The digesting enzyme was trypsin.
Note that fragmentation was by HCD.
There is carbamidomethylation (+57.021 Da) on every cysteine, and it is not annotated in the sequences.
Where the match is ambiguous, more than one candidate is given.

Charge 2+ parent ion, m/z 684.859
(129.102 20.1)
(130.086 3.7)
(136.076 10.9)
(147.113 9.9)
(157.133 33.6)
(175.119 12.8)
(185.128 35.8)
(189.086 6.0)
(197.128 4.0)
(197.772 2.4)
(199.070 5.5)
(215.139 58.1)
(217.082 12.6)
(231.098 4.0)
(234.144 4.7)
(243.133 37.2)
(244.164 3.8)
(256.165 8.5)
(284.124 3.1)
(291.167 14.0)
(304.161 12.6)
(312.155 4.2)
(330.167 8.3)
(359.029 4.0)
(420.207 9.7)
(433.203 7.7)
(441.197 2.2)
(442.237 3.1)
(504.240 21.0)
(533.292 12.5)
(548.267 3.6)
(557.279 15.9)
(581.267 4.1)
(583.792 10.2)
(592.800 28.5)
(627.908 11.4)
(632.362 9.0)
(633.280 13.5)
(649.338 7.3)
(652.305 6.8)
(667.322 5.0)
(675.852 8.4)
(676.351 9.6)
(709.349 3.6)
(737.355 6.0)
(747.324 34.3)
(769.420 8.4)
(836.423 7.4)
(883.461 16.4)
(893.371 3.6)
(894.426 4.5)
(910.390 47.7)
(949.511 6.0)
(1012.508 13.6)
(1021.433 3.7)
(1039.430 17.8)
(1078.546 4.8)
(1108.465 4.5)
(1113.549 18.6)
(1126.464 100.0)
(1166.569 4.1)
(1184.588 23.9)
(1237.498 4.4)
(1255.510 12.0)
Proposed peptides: {"ALATENHVIEGSK": "99%"}
Modified residues: none | Calculated mass: 1367.7045 Da | Explained intensity: 41% | Neutral mass: 1367.703 Da | Residues the ladder does not order: none
Matched peaks:
ion	m/z
y1-H2O	129.102
y1-NH3	130.086
y1	147.113
a2	157.133
b2	185.128
y2	234.144
b3	256.165
y3	291.167
y4	420.207
y8^2	442.237
y5	533.292
y10^2	557.279
y11-H2O^2	583.792
y11^2	592.800
y6	632.362
y12^2	649.338
prec-H2O^2	675.852
prec-NH3^2	676.351
b7	737.355
y7	769.420
b8	836.423
y8	883.461
b9	949.511
y9	1012.508
b10	1078.546
y10	1113.549
y11-H2O	1166.569
y11	1184.588